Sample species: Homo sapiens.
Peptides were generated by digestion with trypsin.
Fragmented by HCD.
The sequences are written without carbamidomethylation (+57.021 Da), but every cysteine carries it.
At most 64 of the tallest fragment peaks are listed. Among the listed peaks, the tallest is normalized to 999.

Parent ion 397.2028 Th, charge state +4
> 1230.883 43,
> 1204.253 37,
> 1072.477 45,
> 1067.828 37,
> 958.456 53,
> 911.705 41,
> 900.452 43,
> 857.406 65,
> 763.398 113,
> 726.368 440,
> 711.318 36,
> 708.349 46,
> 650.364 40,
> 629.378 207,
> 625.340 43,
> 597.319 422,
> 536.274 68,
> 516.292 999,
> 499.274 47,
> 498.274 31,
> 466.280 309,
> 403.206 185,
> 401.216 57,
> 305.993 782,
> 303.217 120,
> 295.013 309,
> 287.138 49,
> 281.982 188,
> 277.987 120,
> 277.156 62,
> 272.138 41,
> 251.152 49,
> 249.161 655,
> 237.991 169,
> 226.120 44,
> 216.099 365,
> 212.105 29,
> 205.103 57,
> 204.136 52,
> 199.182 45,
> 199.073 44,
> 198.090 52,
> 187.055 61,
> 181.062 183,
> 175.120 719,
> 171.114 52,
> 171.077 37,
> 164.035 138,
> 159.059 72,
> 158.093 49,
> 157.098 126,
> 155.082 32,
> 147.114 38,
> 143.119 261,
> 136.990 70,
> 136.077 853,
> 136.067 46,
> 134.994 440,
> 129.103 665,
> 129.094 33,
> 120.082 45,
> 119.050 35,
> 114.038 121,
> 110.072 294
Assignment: SQAVKNTMEMYKR
Probability: 99%
Alternatives: none found
Modified residues: none | Elemental formula: C66H112N20O21S2 | Theoretical neutral mass: 1584.7752 Da | Error: +4.3 ppm | Matched intensity: 33% | Bond coverage: 9 of 12 | Protein: Catenin alpha-3 (CTNNA3, Q9UI47) | Position in protein: 472-484 | Taxon: Homo sapiens | Neutral mass: 1584.782 Da
Peak labels: Imm-Y = 136.08; y1-NH3 = 158.09; y1 = 175.12; b2-H2O = 198.09; b2-NH3 = 199.07; b2 = 216.10; b3 = 287.14; y2 = 303.22; y3 = 466.28; y4 = 597.32; y5-H2O = 708.35; y5 = 726.37; y6 = 857.41; y7 = 958.46